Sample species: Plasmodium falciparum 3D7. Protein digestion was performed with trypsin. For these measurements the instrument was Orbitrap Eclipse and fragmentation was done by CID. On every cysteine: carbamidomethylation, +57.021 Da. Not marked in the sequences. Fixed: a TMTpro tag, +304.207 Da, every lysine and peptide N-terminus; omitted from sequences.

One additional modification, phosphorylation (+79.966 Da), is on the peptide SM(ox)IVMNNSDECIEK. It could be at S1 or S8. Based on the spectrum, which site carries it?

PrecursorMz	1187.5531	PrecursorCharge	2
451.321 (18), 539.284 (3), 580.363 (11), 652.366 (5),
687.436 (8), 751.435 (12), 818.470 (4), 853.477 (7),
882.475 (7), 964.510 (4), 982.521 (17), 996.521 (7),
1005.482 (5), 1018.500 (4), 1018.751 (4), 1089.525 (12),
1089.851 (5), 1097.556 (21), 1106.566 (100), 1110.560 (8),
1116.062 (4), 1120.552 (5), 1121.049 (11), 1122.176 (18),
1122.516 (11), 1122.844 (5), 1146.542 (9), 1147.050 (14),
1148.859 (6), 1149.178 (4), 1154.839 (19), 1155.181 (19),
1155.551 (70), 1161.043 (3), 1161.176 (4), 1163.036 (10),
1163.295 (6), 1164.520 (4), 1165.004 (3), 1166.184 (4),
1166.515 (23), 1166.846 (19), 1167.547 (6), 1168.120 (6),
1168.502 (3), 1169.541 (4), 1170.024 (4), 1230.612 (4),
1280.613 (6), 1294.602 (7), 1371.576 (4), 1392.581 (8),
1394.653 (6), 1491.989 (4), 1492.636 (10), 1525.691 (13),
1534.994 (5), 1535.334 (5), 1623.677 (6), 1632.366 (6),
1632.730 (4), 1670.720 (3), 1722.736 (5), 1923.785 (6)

site: S8 | peptide: SM(ox)IVMNNS(ph)DECIEK. The site that agrees with b_4 at 751.435, b_7 at 1110.560 and y_9 at 1492.636 is S8 and not S1.

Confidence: secure, 99%
Peak labels: 451.32: y_1, 580.36: y_2, 853.48: y_4, 982.52: y_5, 1097.56: y_6, 1492.64: y_9, 1623.68: y_10, 1722.74: y_11, 539.28: b_2, 652.37: b_3, 751.44: b_4, 882.48: b_5, 996.52: b_6, 1110.56: b_7, 1392.58: b_9, 1923.79: b_13, 964.51: y_5-H2O, 1280.61: y_8-H3PO4, 1394.65: y_9-H3PO4, 1525.69: y_10-H3PO4, 687.44: b_4-CH4SO, 1294.60: b_9-H3PO4, 1155.55: prec-CH4SO²⁺